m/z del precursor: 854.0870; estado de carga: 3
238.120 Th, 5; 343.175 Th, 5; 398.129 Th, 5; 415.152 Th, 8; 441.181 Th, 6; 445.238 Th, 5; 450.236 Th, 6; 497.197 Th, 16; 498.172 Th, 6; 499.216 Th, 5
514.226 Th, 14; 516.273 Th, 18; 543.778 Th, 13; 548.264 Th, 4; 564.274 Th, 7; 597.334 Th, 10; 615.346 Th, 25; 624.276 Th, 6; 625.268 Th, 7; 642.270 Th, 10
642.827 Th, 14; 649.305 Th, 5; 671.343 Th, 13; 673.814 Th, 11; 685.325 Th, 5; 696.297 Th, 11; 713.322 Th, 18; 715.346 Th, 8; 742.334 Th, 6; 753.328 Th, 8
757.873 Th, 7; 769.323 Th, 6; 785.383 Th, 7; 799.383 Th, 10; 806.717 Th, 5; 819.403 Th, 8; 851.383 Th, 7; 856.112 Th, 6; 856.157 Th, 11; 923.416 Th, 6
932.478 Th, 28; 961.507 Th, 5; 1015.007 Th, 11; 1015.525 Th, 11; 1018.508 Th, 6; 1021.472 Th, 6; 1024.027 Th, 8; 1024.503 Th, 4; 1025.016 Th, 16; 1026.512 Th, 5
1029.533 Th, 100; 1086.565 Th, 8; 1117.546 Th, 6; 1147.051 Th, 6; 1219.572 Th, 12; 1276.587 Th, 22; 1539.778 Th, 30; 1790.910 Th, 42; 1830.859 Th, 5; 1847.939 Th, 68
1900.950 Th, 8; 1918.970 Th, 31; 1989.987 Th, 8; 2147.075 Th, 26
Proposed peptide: GNDGAVGAAGPPGPTGPTGPP[+15.9949]GFP[+15.9949]GAVGAK 0.40
Interpreted peaks: b5-NH3+ at 398.13 | b5+ at 415.15 | internal PPGPT at 450.24 | b6-NH3+ at 497.20 | b6+ at 514.23 | y12++ at 543.78 | y7+ at 615.35 | b8-H2O+ at 624.28 | b8-NH3+ at 625.27 | y14++ at 642.83 | y15++ at 671.34 | a9+ at 685.33 | b9-NH3+ at 696.30 | b9+ at 713.32 | b10-NH3+ at 753.33 | y10+ at 932.48 | y24-H2O++ at 1015.01 | b13+ at 1021.47 | y24++ at 1024.03 | y11+ at 1029.53 | y12+ at 1086.57 | b15+ at 1219.57 | b16+ at 1276.59 | y17+ at 1539.78 | y20+ at 1790.91 | y21+ at 1847.94 | y22-H2O+ at 1900.95 | y22+ at 1918.97 | y23+ at 1989.99

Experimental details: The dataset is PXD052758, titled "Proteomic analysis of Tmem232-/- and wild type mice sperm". Organism of origin: Mus musculus. Sample conditions: material: sperm from caudal epididymis; time: 8 weeks old; multiplexed genotypes: Tmem232 knockout and wild type. Enzymatic digestion was performed using trypsin. The experiment used timsTOF Pro as its mass spectrometer. Charge deconvolution was applied to those fragments whose charge was readable.